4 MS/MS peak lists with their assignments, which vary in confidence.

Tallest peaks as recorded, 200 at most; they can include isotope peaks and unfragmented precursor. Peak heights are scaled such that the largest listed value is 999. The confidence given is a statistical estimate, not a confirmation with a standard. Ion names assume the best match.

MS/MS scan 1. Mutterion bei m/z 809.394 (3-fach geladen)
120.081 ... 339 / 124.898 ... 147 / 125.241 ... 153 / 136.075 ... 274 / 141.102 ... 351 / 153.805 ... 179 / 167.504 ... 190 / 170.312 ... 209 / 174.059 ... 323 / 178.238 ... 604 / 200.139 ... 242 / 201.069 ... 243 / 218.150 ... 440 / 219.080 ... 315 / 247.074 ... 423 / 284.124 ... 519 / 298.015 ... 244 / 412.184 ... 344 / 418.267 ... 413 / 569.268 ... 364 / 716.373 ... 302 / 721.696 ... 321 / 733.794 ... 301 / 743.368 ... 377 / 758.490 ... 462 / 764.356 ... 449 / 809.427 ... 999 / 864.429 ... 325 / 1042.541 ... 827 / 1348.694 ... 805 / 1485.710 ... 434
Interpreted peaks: y2-H2O at 200.139 | y2 at 218.150 | a2 at 219.080 | b2 at 247.074 | internal DPA at 284.124 | internal PADQ at 412.184 | y4 at 418.267 | y13 2+ at 743.368 | y12 at 1348.694 | y13 at 1485.710
Candidates: {"MDPADQVAIHEAMEQQTISIAK": 0.60, "something else": 0.40}
Observed mass: 2425.160 Da

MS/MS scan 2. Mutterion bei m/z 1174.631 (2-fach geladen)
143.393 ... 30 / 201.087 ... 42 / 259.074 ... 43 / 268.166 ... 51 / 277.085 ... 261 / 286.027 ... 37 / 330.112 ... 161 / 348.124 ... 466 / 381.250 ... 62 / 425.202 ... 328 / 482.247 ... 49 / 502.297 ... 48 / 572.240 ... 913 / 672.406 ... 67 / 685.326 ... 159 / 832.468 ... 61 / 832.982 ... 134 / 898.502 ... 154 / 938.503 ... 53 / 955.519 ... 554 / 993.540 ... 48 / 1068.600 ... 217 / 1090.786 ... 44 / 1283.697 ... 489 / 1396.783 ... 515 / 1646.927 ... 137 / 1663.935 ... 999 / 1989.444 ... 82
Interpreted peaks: internal AE at 201.087 | internal EM(ox)-H2O at 259.074 | a3 at 268.166 | internal EM(ox) at 277.085 | internal AEM(ox)-H2O at 330.112 | internal AEM(ox) at 348.124 | internal LPGI at 381.250 | b4 at 425.202 | y4 at 502.297 | b5 at 572.240 | y6 at 672.406 | b6 at 685.326 | y16 2+ at 832.468 | y8 at 898.502 | y9-NH3 at 938.503 | y9 at 955.519 | y10 at 1068.600 | y12 at 1283.697 | y13 at 1396.783 | y16-NH3 at 1646.927 | y16 at 1663.935
Candidates: {"(pyro)-QIAEM(ox)LPGILSQLGPEGLNQLK": 0.90}
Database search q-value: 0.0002
Observed mass: 2347.247 Da

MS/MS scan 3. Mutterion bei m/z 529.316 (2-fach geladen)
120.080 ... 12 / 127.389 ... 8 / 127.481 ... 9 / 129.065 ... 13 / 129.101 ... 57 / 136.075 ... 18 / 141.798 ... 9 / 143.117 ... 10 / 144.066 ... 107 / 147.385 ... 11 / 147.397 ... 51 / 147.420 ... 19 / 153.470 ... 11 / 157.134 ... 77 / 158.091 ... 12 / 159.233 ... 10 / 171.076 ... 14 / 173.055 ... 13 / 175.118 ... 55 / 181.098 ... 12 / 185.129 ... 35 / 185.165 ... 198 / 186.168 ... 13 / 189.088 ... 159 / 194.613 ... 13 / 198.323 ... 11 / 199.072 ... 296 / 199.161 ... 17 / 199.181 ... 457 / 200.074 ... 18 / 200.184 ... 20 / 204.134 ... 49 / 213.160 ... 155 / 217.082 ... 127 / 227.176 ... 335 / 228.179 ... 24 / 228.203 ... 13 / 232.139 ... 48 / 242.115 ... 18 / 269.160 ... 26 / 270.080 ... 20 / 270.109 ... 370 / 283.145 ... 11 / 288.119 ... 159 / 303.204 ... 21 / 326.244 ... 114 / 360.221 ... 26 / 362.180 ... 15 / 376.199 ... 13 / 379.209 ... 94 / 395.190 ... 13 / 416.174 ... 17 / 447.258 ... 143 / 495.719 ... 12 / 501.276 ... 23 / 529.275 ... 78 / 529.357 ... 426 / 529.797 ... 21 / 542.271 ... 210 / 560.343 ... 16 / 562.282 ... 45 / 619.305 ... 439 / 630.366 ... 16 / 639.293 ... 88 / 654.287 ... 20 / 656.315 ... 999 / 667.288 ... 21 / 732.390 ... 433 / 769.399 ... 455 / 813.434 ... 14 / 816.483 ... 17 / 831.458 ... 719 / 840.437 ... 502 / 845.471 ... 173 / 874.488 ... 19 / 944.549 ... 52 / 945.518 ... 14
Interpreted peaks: y1-H2O at 129.101 | a2 at 199.181 | a2 isotope at 200.184 | y2 at 204.134 | b2 at 227.176 | b2 isotope at 228.179 | y3 at 303.204 | b3 at 326.244 | y4 at 360.221 | y5 at 447.258 | y6 at 562.282 | y7 at 619.305 | y8 at 732.390 | y9 at 831.458 | y10 at 944.549
Candidates: {"IIVLGDSGVGK": 0.85, "VIILGDSGVGK": 0.10}
Another sequence also explains some of the peaks.
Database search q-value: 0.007
Observed mass: 1056.617 Da

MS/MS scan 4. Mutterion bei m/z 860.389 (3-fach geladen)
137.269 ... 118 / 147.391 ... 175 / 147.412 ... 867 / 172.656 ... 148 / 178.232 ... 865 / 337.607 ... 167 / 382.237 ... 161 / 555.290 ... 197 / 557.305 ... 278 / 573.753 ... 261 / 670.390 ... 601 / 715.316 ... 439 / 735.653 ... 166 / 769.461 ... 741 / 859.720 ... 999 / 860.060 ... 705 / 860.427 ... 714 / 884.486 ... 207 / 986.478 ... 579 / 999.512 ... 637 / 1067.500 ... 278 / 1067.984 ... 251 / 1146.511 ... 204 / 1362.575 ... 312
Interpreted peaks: y5 at 555.290 | b5 at 557.305 | y10 2+ at 573.753 | b6 at 670.390 | y6 at 715.316 | b7 at 769.461 | b8 at 884.486 | y9 at 986.478 | b9 at 999.512 | y10 at 1146.511 | y12 at 1362.575
Candidates: {"DRTAILVDDM(ox)ADTC(cam)GTIC(cam)HAAEK": 0.90}
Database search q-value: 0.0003
Observed mass: 2578.145 Da

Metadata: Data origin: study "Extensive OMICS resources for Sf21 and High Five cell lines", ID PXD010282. Species listed for the study: Spodoptera frugiperda and Trichoplusia ni. The protease used was trypsin. Charge deconvolution was applied to those fragments whose charge was readable.